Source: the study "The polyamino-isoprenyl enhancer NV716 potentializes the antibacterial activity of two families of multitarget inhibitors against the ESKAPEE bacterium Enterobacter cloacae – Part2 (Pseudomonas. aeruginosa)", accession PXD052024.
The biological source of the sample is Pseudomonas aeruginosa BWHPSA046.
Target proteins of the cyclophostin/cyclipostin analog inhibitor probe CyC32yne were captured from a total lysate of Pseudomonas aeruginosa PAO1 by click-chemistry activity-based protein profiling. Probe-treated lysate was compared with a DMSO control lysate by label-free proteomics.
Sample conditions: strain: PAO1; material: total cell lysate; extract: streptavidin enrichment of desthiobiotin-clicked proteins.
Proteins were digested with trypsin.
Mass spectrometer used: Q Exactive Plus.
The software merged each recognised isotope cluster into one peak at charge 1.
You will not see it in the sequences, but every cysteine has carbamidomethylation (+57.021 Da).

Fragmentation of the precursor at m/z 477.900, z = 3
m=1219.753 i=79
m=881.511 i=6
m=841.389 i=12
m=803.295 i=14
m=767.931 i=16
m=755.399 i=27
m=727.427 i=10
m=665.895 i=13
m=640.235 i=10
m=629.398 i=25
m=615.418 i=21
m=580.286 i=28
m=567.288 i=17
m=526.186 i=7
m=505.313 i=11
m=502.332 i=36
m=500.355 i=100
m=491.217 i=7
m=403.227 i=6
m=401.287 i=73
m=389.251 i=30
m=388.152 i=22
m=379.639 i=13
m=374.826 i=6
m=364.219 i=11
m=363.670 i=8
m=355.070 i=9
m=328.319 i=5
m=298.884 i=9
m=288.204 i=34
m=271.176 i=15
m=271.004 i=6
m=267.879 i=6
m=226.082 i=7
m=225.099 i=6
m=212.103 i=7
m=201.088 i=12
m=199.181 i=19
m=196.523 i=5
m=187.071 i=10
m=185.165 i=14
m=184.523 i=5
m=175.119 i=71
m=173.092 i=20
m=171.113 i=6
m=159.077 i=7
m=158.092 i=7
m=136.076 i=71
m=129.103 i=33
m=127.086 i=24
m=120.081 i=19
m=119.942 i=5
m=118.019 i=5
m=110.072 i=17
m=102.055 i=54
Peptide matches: {"GDSHENYEVLLR": "secure"}
Mods: none; Molecular formula: C61H94N18O22; Theoretical neutral mass: 1430.6790 Da; Explained intensity: 45%; Backbone bonds with an ion: 7 of 11; Order not fixed by the main ion series: G1-E5
Labelled peaks: 175.119 -> y1 +R, 288.204 -> y2 +L, 401.287 -> y3 +L, 500.355 -> y4 +V, 629.398 -> y5 +E, 526.186 -> b5, 640.235 -> b6 +N, 803.295 -> b7 +Y, 158.092 -> y1-NH3, 271.176 -> y2-NH3, 102.055 -> immonium E, 110.072 -> immonium H, 136.076 -> immonium Y